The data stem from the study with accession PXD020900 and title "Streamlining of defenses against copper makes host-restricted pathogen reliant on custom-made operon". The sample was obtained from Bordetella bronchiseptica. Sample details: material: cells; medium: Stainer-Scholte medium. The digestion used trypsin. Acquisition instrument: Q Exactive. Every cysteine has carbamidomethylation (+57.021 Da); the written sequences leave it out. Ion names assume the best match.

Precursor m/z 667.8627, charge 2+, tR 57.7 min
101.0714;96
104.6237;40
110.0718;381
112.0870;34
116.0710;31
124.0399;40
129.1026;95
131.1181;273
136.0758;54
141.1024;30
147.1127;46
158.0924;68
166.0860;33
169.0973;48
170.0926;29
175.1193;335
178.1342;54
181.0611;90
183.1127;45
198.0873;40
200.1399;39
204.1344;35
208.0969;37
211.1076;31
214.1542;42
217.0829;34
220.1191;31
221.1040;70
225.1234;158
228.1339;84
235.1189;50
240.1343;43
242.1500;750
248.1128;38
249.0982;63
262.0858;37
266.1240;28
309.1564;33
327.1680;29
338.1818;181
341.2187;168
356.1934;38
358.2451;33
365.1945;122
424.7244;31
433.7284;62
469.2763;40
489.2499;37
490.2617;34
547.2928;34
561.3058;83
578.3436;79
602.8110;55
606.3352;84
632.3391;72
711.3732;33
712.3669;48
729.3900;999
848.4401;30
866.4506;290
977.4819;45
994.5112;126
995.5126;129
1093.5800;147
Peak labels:
101.0714: Imm-Q
110.0718: Imm-H
112.0870: Imm-R-17
141.1024: int. PA-28
158.0924: y1-17
169.0973: int. PA
175.1193: y1
200.1399: int. QV-28
214.1542: a2
225.1234: b2-17
228.1339: int. QV
235.1189: int. HP
240.1343: int. PAA
242.1500: b2
266.1240: int. QH
327.1680: int. PAAS
341.2187: b3
356.1934: y7-18(2+)
365.1945: y7(2+)
424.7244: y8-18(2+)
433.7284: y8(2+)
469.2763: b4
489.2499: y9-17(2+)
490.2617: y4
547.2928: y10(2+)
561.3058: y5
578.3436: a5
602.8110: y11-17(2+)
606.3352: b5
632.3391: y6
711.3732: y7-18
712.3669: y7-17
729.3900: y7
848.4401: y8-18
866.4506: y8
977.4819: y9-17
994.5112: y9
995.5126: y9 isotope
1093.5800: y10
Interpretation: LQVQHPAASVER
Certainty: 0.99
Modified residues: none | Formula: C57H95N19O18 | Backbone bonds with an ion: 8 of 11 | Source protein: Beta-hexosaminidase (nagZ, Q7WH65) | Residues: 307-318 | Precursor neutral mass: 1333.711 Da